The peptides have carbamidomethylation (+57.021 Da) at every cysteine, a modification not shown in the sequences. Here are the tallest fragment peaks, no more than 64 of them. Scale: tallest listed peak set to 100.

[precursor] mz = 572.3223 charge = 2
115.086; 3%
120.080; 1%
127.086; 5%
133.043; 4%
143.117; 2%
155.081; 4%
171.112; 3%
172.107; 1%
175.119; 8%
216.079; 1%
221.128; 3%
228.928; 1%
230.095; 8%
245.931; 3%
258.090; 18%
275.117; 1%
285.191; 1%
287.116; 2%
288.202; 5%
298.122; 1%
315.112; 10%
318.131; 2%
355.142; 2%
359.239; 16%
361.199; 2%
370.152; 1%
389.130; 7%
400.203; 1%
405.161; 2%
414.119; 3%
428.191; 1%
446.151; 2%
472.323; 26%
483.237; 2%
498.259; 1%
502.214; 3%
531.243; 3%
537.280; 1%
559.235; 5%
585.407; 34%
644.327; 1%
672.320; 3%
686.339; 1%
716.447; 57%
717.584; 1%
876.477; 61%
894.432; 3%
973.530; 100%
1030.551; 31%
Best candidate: LGPCMLLALR
ID confidence: very strong
PTMs: only the fixed ones | Chemical formula: C50H90N14O12S2 | Theoretical neutral mass: 1142.6304 Da | Precursor mass error: -0.3 ppm | Neutral mass: 1142.630 Da
Annotation: 127.086 -> GP-28 internal | 133.043 -> Imm-C(cam) | 143.117 -> a_2 | 155.081 -> GP internal | 171.112 -> b_2 | 175.119 -> y_1 | 230.095 -> PC-28 internal | 258.090 -> PC internal | 288.202 -> y_2 | 315.112 -> GPC internal | 359.239 -> y_3 | 389.130 -> PCM internal | 400.203 -> a_4 | 405.161 -> CML internal | 428.191 -> b_4 | 446.151 -> GPCM internal | 472.323 -> y_4 | 502.214 -> PCML internal | 531.243 -> a_5 | 559.235 -> b_5 | 585.407 -> y_5 | 644.327 -> a_6 | 672.320 -> b_6 | 686.339 -> PCMLLA internal | 716.447 -> y_6 | 876.477 -> y_7 | 973.530 -> y_8 | 1030.551 -> y_9

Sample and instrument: Digestion enzyme: trypsin. Recorded on Orbitrap Fusion Lumos.